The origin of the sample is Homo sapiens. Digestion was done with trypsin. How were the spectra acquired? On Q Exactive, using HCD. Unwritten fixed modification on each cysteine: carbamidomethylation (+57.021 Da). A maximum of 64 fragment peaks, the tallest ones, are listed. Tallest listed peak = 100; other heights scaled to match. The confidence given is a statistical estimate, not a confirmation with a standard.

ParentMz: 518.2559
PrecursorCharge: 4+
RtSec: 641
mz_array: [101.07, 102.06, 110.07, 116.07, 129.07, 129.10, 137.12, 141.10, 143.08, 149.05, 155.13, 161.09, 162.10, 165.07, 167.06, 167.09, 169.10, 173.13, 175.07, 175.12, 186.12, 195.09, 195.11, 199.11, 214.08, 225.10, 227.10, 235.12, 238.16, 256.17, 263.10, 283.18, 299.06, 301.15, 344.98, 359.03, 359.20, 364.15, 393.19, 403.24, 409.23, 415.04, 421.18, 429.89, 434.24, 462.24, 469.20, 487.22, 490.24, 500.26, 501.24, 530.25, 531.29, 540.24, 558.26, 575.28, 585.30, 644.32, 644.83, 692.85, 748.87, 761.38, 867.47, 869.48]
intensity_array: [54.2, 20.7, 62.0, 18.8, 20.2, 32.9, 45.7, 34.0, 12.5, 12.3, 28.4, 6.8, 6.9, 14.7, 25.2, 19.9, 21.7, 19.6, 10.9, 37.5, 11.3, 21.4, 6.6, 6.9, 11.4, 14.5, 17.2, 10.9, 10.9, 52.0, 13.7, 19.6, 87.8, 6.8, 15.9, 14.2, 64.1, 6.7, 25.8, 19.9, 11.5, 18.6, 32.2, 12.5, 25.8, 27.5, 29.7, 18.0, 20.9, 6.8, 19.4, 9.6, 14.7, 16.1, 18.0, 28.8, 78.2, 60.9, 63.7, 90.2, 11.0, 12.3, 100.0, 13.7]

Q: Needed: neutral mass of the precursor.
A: The m/z less the proton mass (1.00728), all multiplied by 4, is 2068.994 Da.

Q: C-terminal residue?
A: R (arginine).

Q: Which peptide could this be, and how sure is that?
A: APSSGSAQPPEGHPGKPEPSR 0.99

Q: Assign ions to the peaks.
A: 101.07 (imm. Q) | 102.06 (imm. E) | 110.07 (imm. H) | 141.10 (a2+) | 167.09 (int(GH-CO)) | 169.10 (b2+) | 175.07 (int(SS)) | 175.12 (y1+) | 186.12 (int(GK)) | 195.09 (int(GH)) | 195.11 (int(PP)) | 199.11 (int(PE-CO)) | 227.10 (int(PE)) | 283.18 (int(PGK)) | 359.20 (y3+) | 421.18 (int(PEGH)) | 429.89 (y12+++) | 434.24 (y8++) | 462.24 (y13+++) | 469.20 (b6-H2O+) | 540.24 (b7-H2O+) | 585.30 (y5+) | 644.32 (y12++) | 644.83 (y12++ 13C) | 692.85 (y13++) | 867.47 (y8+)